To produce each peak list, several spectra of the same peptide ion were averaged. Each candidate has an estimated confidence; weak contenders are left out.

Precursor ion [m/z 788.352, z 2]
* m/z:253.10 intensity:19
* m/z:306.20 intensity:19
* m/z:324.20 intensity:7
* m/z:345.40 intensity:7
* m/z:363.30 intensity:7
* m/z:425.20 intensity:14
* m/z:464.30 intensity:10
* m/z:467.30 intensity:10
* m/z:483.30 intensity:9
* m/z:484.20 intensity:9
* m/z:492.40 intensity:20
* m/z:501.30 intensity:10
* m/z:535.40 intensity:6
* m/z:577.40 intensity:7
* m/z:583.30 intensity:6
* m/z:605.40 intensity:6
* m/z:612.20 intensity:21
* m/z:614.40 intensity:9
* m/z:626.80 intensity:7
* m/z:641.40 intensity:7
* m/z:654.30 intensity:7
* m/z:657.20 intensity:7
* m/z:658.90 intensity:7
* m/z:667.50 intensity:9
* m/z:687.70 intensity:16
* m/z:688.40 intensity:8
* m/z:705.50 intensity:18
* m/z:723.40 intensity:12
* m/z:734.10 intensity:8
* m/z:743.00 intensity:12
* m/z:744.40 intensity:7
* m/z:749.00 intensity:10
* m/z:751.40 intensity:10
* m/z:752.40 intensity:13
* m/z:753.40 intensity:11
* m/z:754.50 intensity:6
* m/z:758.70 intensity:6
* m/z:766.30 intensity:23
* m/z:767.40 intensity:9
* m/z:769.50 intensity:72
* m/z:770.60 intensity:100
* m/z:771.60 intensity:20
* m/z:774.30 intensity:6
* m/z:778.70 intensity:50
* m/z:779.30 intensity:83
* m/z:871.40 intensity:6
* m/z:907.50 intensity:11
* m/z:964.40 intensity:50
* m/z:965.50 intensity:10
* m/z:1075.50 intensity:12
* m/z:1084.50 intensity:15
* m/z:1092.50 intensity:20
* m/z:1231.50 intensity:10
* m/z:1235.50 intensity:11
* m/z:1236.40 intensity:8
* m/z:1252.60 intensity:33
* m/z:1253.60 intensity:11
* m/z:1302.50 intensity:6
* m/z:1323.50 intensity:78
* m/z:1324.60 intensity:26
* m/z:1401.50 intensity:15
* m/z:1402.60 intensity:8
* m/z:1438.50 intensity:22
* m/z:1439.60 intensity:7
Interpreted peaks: 345.40 is y3 | 492.40 is y4 | 705.50 is y7 | 907.50 is y9 | 964.40 is y10 | 1092.50 is y11 | 1252.60 is y12 | 626.80 is y12++ | 1323.50 is y13 | 1438.50 is y14 | 253.10 is b2 | 324.20 is b3 | 484.20 is b4 | 612.20 is b5 | 871.40 is b8 | 1084.50 is b11 | 1231.50 is b12 | 1302.50 is b13 | 1401.50 is b14 | 688.40 is y7-NH3 | 774.30 is y8-H2O | 1075.50 is y11-NH3 | 1235.50 is y12-NH3 | 306.20 is b3-H2O | 766.30 is b7-H2O | 641.40 is a6 | 779.30 is precursor-H2O++ | 767.40 is b7-H2O 13C | 965.50 is y10 13C | 1236.40 is y12-NH3 13C | 1253.60 is y12 13C | 1324.60 is y13 13C | 1402.60 is b14 13C | 1439.60 is y14 13C
Assignment: HDAC[+57.0215]QGDSGGVFAVR
Confidence: secure, 99%
Other possibilities: none
Molecular formula: C64H98N22O23S | Theoretical neutral mass: 1574.6896 Da | Bond coverage: 11 of 14 | Order not shown by the fragments: D7-S8, G9-V11

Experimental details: The sample derives from Rattus norvegicus. Fragmentation: CID. Fragment m/z values are accurate only to about 0.5.